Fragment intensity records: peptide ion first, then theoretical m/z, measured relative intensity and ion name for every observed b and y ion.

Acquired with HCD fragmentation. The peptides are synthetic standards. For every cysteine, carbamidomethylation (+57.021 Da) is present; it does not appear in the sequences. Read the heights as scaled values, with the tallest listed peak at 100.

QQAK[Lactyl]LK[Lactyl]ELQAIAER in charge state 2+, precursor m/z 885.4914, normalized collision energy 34
    175.119=100.0% <y1>
    257.124=30.3% <b2>
    304.162=23.6% <y2>
    328.162=60.9% <b3>
    375.199=52.1% <y3>
    488.283=21.5% <y4>
    528.278=7.5% <b4>
    559.320=36.8% <y5>
    641.362=6.8% <b5>
    687.378=33.1% <y6>
    800.462=43.3% <y7>
    929.505=59.9% <y8>
    1129.621=83.9% <y9>
    1242.705=58.5% <y10>
    1442.821=13.8% <y11>
    1513.858=15.0% <y12>

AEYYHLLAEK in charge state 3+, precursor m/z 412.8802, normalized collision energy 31
    147.113=100.0% <y1>
    201.087=87.7% <b2>
    276.155=16.5% <y2>
    347.193=50.0% <y3>
    355.713=88.6% <y6 2+>
    364.150=5.4% <b3>
    437.245=52.1% <y7 2+>
    460.277=52.1% <y4>
    518.777=87.7% <y8 2+>
    527.214=1.4% <b4>
    573.361=59.6% <y5>
    583.298=12.0% <y9 2+>
    664.273=3.9% <b5>
    710.420=76.0% <y6>
    777.357=1.7% <b6>
    873.483=28.3% <y7>
    890.441=3.7% <b7>

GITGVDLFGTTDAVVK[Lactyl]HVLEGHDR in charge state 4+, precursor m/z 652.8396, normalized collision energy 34
    171.113=52.8% <b2>
    175.119=34.2% <y1>
    205.094=7.0% <y5 3+>
    242.617=1.0% <y4 2+>
    272.160=12.9% <b3>
    290.146=7.5% <y2>
    329.182=7.8% <b4>
    363.680=1.2% <y6 2+>
    413.214=1.7% <y7 2+>
    427.205=6.6% <y3>
    428.250=5.1% <b5>
    477.928=1.3% <y12 3+>
    481.744=20.0% <y8 2+>
    484.226=48.5% <y4>
    543.277=5.3% <b6>
    581.802=33.4% <y9 2+>
    613.269=31.8% <y5>
    631.336=40.5% <y10 2+>
    656.361=4.3% <b7>
    680.870=24.0% <y11 2+>
    716.389=43.8% <y12 2+>
    726.353=64.8% <y6>
    773.902=39.9% <y13 2+>
    803.430=1.6% <b8>
    824.426=35.3% <y14 2+>
    825.421=69.3% <y7>
    874.950=20.3% <y15 2+>
    903.461=79.8% <y16 2+>
    961.499=1.4% <b10>
    962.480=100.0% <y8>
    976.995=59.3% <y17 2+>
    1033.537=8.8% <y18 2+>
    1091.050=14.6% <y19 2+>
    1162.596=58.9% <y9>
    1169.095=1.1% <y21 2+>
    1261.665=53.5% <y10>
    1360.733=13.8% <y11>
    1431.770=7.4% <y12>
    1546.797=4.5% <y13>
    1647.845=3.1% <y14>
    1805.914=1.2% <y16>

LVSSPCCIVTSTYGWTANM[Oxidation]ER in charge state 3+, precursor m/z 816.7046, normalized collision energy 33
    175.119=27.5% <y1>
    213.160=47.2% <b2>
    300.192=8.3% <b3>
    304.162=9.1% <y2>
    318.642=1.8% <y5 2+>
    369.166=2.3% <y6 2+>
    387.224=4.8% <b4>
    451.197=8.2% <y3>
    462.206=2.8% <y7 2+>
    484.277=1.7% <b5>
    565.240=31.2% <y4>
    636.277=62.1% <y5>
    644.307=1.6% <b6>
    737.325=95.4% <y6>
    923.404=38.7% <y7>
    980.425=100.0% <y8>
    1031.445=2.2% <y17 2+>
    1143.489=37.1% <y9>
    1244.536=9.5% <y10>
    1331.568=10.9% <y11>
    1432.616=15.7% <y12>
    1531.685=6.5% <y13>

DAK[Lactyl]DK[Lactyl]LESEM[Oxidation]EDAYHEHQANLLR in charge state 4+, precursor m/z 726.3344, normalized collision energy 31
    175.119=100.0% <y1>
    187.071=42.4% <b2>
    288.203=25.1% <y2>
    373.200=11.6% <y9 3+>
    387.187=93.7% <b3>
    401.287=11.1% <y3>
    408.211=10.6% <b6 2+>
    426.246=10.1% <y7 2+>
    451.234=3.6% <y11 3+>
    502.214=20.0% <b4>
    515.330=13.6% <y4>
    559.297=43.0% <y9 2+>
    586.367=3.6% <y5>
    640.828=21.1% <y10 2+>
    676.347=51.6% <y11 2+>
    702.330=47.2% <b5>
    798.382=72.6% <y13 2+>
    801.041=2.8% <y19 3+>
    839.383=39.9% <y20 3+>
    851.485=33.4% <y7>
    871.899=20.4% <y14 2+>
    936.421=24.8% <y15 2+>
    944.457=6.5% <b7>
    979.937=40.2% <y16 2+>
    980.527=10.7% <y8>
    1044.458=18.9% <y17 2+>
    1117.586=15.1% <y9>
    1160.532=43.0% <b9>
    1280.649=19.7% <y10>

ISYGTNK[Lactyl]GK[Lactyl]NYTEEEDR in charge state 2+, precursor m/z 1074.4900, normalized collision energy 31
    175.119=32.5% <y1>
    201.123=11.9% <b2>
    290.146=42.1% <y2>
    419.188=24.5% <y3>
    421.208=2.2% <b4>
    447.222=1.8% <b8 2+>
    548.231=33.9% <y4>
    636.299=9.6% <b6>
    677.274=23.0% <y5>
    756.844=10.5% <y11 2+>
    778.321=68.5% <y6>
    836.415=11.1% <b7>
    864.390=16.3% <y13 2+>
    892.900=12.6% <y14 2+>
    893.436=4.4% <b8>
    941.385=35.1% <y7>
    974.432=25.4% <y15 2+>
    1017.948=4.9% <y16 2+>
    1055.428=96.3% <y8>
    1093.552=13.7% <b9>
    1255.544=21.0% <y9>
    1312.565=100.0% <y10>
    1512.681=58.2% <y11>
    1626.724=20.1% <y12>
    1727.772=6.2% <y13>
    1784.793=16.2% <y14>